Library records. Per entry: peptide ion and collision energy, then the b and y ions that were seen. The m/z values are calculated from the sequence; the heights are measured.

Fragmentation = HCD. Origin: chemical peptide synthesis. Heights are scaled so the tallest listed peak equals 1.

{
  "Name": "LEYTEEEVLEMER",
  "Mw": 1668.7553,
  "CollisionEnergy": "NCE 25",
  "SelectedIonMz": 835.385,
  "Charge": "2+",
  "m_z": [175.119,243.134,304.162,406.197,435.202,507.245,564.245,582.266,632.790,636.288,677.329,714.322,765.330,776.397,778.843,894.373,905.440,993.441,1034.482,1106.525,1163.525,1235.568,1264.573,1366.608,1427.636,1556.678],
  "abundance": [0.160,1.000,0.150,0.370,0.470,0.210,0.780,0.020,0.080,0.170,0.840,0.660,0.160,0.520,0.030,0.200,0.670,0.240,0.960,0.120,0.710,0.070,0.860,0.020,0.610,0.020],
  "label": ["y1","b2","y2","b3","y3","b4","y4","y9++","y10++","b5","y5","y11++","b6","y6","y12++","b7","y7","b8","y8","b9","y9","b10","y10","b11","y11","y12"]
}

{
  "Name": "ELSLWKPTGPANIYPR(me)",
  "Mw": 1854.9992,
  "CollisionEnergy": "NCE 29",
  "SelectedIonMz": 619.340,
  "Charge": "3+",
  "m_z": [189.135,243.134,286.187,330.166,422.737,443.250,449.251,451.248,550.298,562.335,614.346,629.329,676.378,707.385,747.415,763.928,807.444,844.468,901.489,1002.537,1012.546,1099.589],
  "abundance": [0.080,0.240,0.230,0.110,0.170,0.020,0.700,0.070,0.340,0.290,0.570,0.020,0.540,0.410,0.250,0.130,0.760,0.100,0.110,0.050,0.060,1.000],
  "label": ["y1","b2","y2","b3","y7++","b4","y3","y8++","y10++","y4","y11++","b5","y5","y12++","y6","y13++","y14++","y7","y8","y9","b9","y10"]
}

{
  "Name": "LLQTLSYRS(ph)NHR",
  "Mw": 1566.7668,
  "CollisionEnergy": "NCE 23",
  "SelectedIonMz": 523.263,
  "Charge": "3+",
  "m_z": [175.119,227.175,355.234,456.282,456.695,500.211,556.753,593.219,607.277,671.307,727.849],
  "abundance": [0.020,0.240,0.060,0.010,0.020,0.070,0.070,0.010,0.390,1.000,0.230],
  "label": ["y1","b2","b3","b4","y6++","y7++","y8++","y4","y9++","y10++","y11++"]
}

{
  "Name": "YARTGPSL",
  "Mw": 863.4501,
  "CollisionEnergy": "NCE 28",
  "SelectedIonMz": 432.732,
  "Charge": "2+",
  "m_z": [132.102,219.134,235.108,275.143,316.187,323.669,367.185,373.208,391.209,492.257,549.278,630.357,646.331,701.394,733.363],
  "abundance": [0.650,0.060,0.100,0.090,0.130,0.100,0.080,0.040,0.100,0.070,0.690,0.410,0.030,0.470,1.000],
  "label": ["y1","y2","b2","b5++","y3","b6++","b7++","y4","b3","b4","b5","y6","b6","y7","b7"]
}

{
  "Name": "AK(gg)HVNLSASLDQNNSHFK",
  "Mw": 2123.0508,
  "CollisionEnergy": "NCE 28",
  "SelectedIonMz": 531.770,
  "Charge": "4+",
  "m_z": [147.113,275.658,294.181,332.680,373.683,389.222,431.240,432.738,437.712,451.241,468.257,495.225,511.773,518.272,550.310,551.767,595.283,604.299,625.828,630.802,632.315,664.353,674.318,730.860,746.358,777.437,787.882,847.416,864.469,874.417,905.945,989.444,1022.538,1102.528],
  "abundance": [0.310,0.070,0.280,0.220,0.080,0.280,0.150,0.200,0.280,0.240,0.210,0.360,0.410,0.360,0.150,0.350,0.960,0.200,0.170,1.000,0.610,0.310,0.980,0.220,0.540,0.150,0.170,0.140,0.110,0.320,0.150,0.450,0.120,0.110],
  "label": ["y1","b4++","y2","b5++","y6++","b6++","y3","b7++","y7++","b3","b8++","y8++","b9++","y4","b4","y9++","y10++","y16+++","b11++","y11++","y5","b5","y12++","y13++","y6","b6","y14++","b15++","b7","y7","y16++","y8","b9","y9"]
}

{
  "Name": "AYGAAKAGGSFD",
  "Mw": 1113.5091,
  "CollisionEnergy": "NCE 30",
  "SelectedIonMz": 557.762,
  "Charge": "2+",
  "m_z": [134.045,235.108,281.113,292.129,363.166,434.203,522.243,553.225,681.320,690.357,747.378,752.357,823.394,834.410,880.416,981.479,1043.479],
  "abundance": [0.100,0.320,0.140,0.280,0.070,0.040,0.030,0.050,0.130,0.020,0.090,0.260,0.140,0.130,1.000,0.030,0.020],
  "label": ["y1","b2","y2","b3","b4","b5","y11++","y6","y7","b8","b9","y8","y9","b10","y10","b11","y11"]
}

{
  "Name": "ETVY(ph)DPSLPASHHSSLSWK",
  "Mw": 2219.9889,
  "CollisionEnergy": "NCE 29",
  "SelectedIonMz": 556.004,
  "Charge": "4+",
  "m_z": [147.113,333.192,412.876,420.224,422.719,450.570,491.249,511.932,534.765,570.283,618.810,620.340,675.352,688.223,707.372,718.868,767.394,844.431,872.307,981.490,985.391],
  "abundance": [0.040,0.030,0.330,0.030,0.030,0.020,0.030,0.040,0.080,0.090,1.000,0.040,0.070,0.070,0.050,0.020,0.030,0.070,0.080,0.020,0.020],
  "label": ["y1","y2","y11+++","y3","y7++","y12+++","y8++","y14+++","y9++","y10++","y11++","y5","y12++","b5","y6","y13++","y14++","y7","b7","y8","b8"]
}

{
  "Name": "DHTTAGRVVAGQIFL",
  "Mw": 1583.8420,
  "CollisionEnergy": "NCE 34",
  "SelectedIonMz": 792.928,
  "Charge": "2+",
  "m_z": [132.102,253.093,279.170,354.141,419.712,469.246,504.765,533.275,597.305,653.847,727.381,838.417,937.485,1008.522,1059.631,1065.544,1130.668,1193.602,1231.716,1306.686,1332.763],
  "abundance": [0.150,1.000,0.290,0.180,0.050,0.090,0.070,0.130,0.450,0.070,0.100,0.060,0.050,0.040,0.070,0.110,0.090,0.250,0.090,0.050,0.110],
  "label": ["y1","b2","y2","b3","b8++","b9++","b10++","b11++","b12++","b13++","b14++","b8","b9","b10","y10","b11","y11","b12","y12","b13","y13"]
}

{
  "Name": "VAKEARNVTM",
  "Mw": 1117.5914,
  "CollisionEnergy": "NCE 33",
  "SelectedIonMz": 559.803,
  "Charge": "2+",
  "m_z": [150.058,171.113,251.106,299.208,385.219,428.250,434.754,474.750,485.277,499.287,510.269,620.318,655.389,691.356,769.432,820.398,868.500,948.493,969.548,1019.530],
  "abundance": [0.190,0.260,0.340,0.050,0.120,0.140,0.210,1.000,0.290,0.020,0.600,0.080,0.030,0.460,0.140,0.920,0.190,0.490,0.060,0.170],
  "label": ["y1","b2","y2","b3","b7++","b4","b8++","y8++","b9++","b5","y9++","y5","b6","y6","b7","y7","b8","y8","b9","y9"]
}

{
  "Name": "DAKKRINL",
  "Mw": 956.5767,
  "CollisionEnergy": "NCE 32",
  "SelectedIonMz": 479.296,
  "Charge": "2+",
  "m_z": [132.102,187.071,246.145,300.185,315.166,356.727,386.264,413.748,421.782,443.261,515.330,599.362,643.425,712.446,771.520,826.489,842.557],
  "abundance": [0.040,0.070,0.060,0.020,0.020,0.120,0.480,0.200,0.750,0.010,0.270,0.060,1.000,0.050,0.280,0.020,0.010],
  "label": ["y1","b2","y2","b5++","b3","b6++","y6++","b7++","y7++","b4","y4","b5","y5","b6","y6","b7","y7"]
}